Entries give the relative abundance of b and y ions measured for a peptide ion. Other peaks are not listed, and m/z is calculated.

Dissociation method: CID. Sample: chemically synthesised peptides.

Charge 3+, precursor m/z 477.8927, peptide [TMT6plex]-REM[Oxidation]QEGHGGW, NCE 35
Mz=205.097 intensity=407 id=y1
Mz=262.119 intensity=148 id=y2
Mz=319.140 intensity=148 id=y3
Mz=460.229 intensity=185 id=b5^2+
Mz=488.740 intensity=222 id=b6^2+
Mz=513.220 intensity=74 id=y5
Mz=557.269 intensity=888 id=b7^2+
Mz=585.780 intensity=370 id=b8^2+
Mz=614.291 intensity=999 id=b9^2+

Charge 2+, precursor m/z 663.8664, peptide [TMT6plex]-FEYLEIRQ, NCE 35
Mz=303.178 intensity=20 id=y2
Mz=377.239 intensity=60 id=b1
Mz=416.262 intensity=739 id=y3
Mz=506.281 intensity=210 id=b2
Mz=545.304 intensity=40 id=y4
Mz=590.832 intensity=340 id=b7^2+
Mz=658.388 intensity=20 id=y5
Mz=669.345 intensity=70 id=b3
Mz=782.429 intensity=180 id=b4
Mz=821.452 intensity=150 id=y6
Mz=911.471 intensity=999 id=b5
Mz=950.494 intensity=90 id=y7
Mz=1024.555 intensity=110 id=b6

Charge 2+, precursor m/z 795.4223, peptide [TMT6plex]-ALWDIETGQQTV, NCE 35
Mz=301.207 intensity=27 id=b1
Mz=347.193 intensity=108 id=y3
Mz=414.291 intensity=54 id=b2
Mz=475.251 intensity=54 id=y4
Mz=532.273 intensity=108 id=y5
Mz=600.371 intensity=270 id=b3
Mz=633.320 intensity=621 id=y6
Mz=715.398 intensity=189 id=b4
Mz=762.363 intensity=351 id=y7
Mz=828.482 intensity=513 id=b5
Mz=875.447 intensity=54 id=y8
Mz=957.524 intensity=999 id=b6
Mz=990.474 intensity=216 id=y9
Mz=1058.572 intensity=297 id=b7
Mz=1115.593 intensity=135 id=b8
Mz=1176.553 intensity=54 id=y10
Mz=1243.652 intensity=405 id=b9
Mz=1289.637 intensity=27 id=y11
Mz=1371.711 intensity=135 id=b10

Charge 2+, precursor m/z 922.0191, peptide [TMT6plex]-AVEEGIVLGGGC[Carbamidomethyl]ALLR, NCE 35
Mz=288.203 intensity=20 id=y2
Mz=301.207 intensity=350 id=b1
Mz=400.276 intensity=350 id=b2
Mz=401.287 intensity=170 id=y3
Mz=402.213 intensity=30 id=y8^2+
Mz=472.324 intensity=50 id=y4
Mz=529.318 intensity=639 id=b3
Mz=632.355 intensity=50 id=y5
Mz=658.361 intensity=470 id=b4
Mz=689.376 intensity=90 id=y6
Mz=715.382 intensity=639 id=b5
Mz=722.385 intensity=30 id=y14^2+
Mz=746.398 intensity=210 id=y7
Mz=771.919 intensity=50 id=y15^2+
Mz=803.419 intensity=749 id=y8
Mz=828.466 intensity=999 id=b6
Mz=916.503 intensity=140 id=y9
Mz=927.535 intensity=320 id=b7
Mz=1015.572 intensity=589 id=y10
Mz=1040.619 intensity=370 id=b8
Mz=1097.640 intensity=120 id=b9
Mz=1128.656 intensity=120 id=y11
Mz=1154.662 intensity=60 id=b10
Mz=1185.677 intensity=470 id=y12
Mz=1211.683 intensity=50 id=b11
Mz=1314.720 intensity=190 id=y13
Mz=1371.714 intensity=30 id=b12
Mz=1442.751 intensity=20 id=b13
Mz=1443.762 intensity=240 id=y14
Mz=1542.831 intensity=80 id=y15
Mz=1555.835 intensity=50 id=b14
Mz=1668.919 intensity=40 id=b15

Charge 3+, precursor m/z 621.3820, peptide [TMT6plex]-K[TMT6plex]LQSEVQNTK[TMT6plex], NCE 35
Mz=239.165 intensity=10 id=y2^2+
Mz=294.218 intensity=40 id=b1^2+
Mz=350.760 intensity=110 id=b2^2+
Mz=360.216 intensity=20 id=y4^2+
Mz=376.276 intensity=350 id=y1
Mz=414.789 intensity=240 id=b3^2+
Mz=458.305 intensity=130 id=b4^2+
Mz=474.272 intensity=70 id=y6^2+
Mz=477.323 intensity=240 id=y2
Mz=517.788 intensity=40 id=y7^2+
Mz=522.826 intensity=999 id=b5^2+
Mz=572.361 intensity=649 id=b6^2+
Mz=581.817 intensity=120 id=y8^2+
Mz=587.428 intensity=360 id=b1
Mz=591.366 intensity=519 id=y3
Mz=636.390 intensity=280 id=b7^2+
Mz=638.359 intensity=100 id=y9^2+
Mz=693.411 intensity=240 id=b8^2+
Mz=700.512 intensity=40 id=b2
Mz=719.425 intensity=290 id=y4
Mz=743.935 intensity=130 id=b9^2+
Mz=818.493 intensity=160 id=y5
Mz=828.571 intensity=50 id=b3
Mz=915.603 intensity=30 id=b4
Mz=947.536 intensity=40 id=y6
Mz=1034.568 intensity=70 id=y7
Mz=1044.645 intensity=50 id=b5
Mz=1143.714 intensity=50 id=b6
Mz=1162.627 intensity=20 id=y8
Mz=1275.711 intensity=20 id=y9